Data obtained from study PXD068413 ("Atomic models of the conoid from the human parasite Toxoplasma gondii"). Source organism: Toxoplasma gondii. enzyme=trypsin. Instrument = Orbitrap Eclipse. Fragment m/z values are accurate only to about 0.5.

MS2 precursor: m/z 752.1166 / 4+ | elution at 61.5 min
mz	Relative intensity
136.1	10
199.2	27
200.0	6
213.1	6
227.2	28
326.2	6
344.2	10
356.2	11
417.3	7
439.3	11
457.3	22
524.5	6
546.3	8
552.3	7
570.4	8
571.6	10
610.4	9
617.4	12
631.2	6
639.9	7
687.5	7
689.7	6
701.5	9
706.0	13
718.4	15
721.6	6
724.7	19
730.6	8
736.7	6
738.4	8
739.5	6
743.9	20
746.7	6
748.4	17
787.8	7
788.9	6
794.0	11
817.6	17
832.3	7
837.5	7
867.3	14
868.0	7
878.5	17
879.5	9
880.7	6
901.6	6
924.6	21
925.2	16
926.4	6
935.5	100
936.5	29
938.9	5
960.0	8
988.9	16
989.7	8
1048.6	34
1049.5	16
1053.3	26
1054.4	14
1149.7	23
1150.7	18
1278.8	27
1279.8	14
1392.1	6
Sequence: ADNRPPLDLSRPDWVDQEYQSTM[Oxidation]KK (0.99)
Formula: C129H201N37O44S
Calculated monoisotopic mass: 3004.4349 Da
Share of listed intensity explained: 21%
Cleavages seen: 11 of 24
Species: Toxoplasma gondii
Measured neutral mass: 3004.437 Da
Order not fixed by the main ion series: A1-R4, L7-P12, S21-K25
Interpreted peaks: 610.4 [y5]; 738.4 [y6 +Q]; 901.6 [y7 +Y]; 837.5 [y13++]; 457.3 [b4]; 326.2 [b6++ +PP]; 724.7 [b13++]; 817.6 [b14++ +W]; 867.3 [b15++ +V]; 924.6 [b16++ +D]; 988.9 [b17++ +Q]; 1053.3 [b18++ +E]; 136.1 [immonium Y]